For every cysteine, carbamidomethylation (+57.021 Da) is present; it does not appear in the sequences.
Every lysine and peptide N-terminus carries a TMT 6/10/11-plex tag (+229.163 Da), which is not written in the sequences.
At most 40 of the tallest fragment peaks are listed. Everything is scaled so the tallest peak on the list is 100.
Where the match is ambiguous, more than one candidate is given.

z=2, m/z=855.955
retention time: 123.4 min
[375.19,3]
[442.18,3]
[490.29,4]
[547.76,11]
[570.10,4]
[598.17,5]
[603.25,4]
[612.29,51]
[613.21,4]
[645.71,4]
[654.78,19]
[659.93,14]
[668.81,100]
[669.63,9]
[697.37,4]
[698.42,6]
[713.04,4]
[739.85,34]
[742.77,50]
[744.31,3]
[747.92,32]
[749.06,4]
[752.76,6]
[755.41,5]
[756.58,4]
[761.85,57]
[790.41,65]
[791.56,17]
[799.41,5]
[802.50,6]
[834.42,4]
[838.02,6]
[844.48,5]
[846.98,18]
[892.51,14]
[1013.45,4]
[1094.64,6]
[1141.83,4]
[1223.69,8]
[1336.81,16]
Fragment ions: y3 = 375.19, b7++ = 490.29, b8++ = 547.76, b9++ = 612.29, b10-H2O++ = 659.93, b10++ = 668.81, b4 = 698.42, b5 = 755.41, b11++ = 761.85, b12++ = 790.41, precursor-H2O++ = 846.98, b6 = 892.51, y9 = 1013.45, b8 = 1094.64, b9 = 1223.69, b10 = 1336.81
Sequence: LVQQGHSDELWGL - 0.99
Mods: only the fixed ones; Theoretical neutral mass: 1709.8940 Da; Share of listed intensity explained: 61%; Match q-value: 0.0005; Neutral mass: 1709.895 Da; Residues the ladder does not order: L1-Q4

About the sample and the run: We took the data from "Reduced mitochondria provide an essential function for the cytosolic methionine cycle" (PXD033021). Sample from Paratrimastix pyriformis. Conditions of this sample: material: cells; tmt channels: differential centrifugation subcellular fractions (LOPIT). Cleaved with trypsin. Setup: Orbitrap Fusion, CID. MS2 resolution: low (0.5 m/z tolerance).